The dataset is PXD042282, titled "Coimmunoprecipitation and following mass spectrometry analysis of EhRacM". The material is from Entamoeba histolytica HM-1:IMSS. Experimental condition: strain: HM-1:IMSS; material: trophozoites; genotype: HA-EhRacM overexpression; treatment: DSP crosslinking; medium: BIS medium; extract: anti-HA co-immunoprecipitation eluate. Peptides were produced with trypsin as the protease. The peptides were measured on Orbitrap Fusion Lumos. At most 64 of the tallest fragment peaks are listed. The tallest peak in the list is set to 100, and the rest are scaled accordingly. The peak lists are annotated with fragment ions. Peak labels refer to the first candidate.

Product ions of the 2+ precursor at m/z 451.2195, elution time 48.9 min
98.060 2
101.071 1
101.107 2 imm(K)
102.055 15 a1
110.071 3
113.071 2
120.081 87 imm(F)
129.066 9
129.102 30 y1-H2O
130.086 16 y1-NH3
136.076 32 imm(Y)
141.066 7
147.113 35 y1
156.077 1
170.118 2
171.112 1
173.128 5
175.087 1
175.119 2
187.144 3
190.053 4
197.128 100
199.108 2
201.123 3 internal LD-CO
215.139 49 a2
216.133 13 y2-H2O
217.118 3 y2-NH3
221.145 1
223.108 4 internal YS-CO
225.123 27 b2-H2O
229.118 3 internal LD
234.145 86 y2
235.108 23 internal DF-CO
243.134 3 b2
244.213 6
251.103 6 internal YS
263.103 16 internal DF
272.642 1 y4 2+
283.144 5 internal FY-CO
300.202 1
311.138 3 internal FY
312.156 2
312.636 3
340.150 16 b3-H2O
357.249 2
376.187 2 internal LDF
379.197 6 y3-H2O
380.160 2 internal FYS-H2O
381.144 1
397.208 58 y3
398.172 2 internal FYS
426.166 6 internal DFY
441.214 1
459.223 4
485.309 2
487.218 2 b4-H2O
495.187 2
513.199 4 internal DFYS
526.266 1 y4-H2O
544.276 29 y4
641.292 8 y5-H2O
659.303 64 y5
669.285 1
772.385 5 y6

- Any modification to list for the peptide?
  No.

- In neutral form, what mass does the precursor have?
  It comes to 900.424 Da, via (m/z − 1.00728) × 2.

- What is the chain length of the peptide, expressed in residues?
  Residues: 7.

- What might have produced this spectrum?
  {"ELDFYSK": 0.99}

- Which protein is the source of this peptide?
  40S ribosomal protein S8 (EHI_009870, C4M0Q2), residues 224 to 230; number of other genes with the same peptide: 2.

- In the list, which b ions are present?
  b2.

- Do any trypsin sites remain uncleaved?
  No.

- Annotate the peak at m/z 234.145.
  The ion y2 gives the peak at m/z 234.145; it corresponds to the last 2 residues (SK), charge 1+.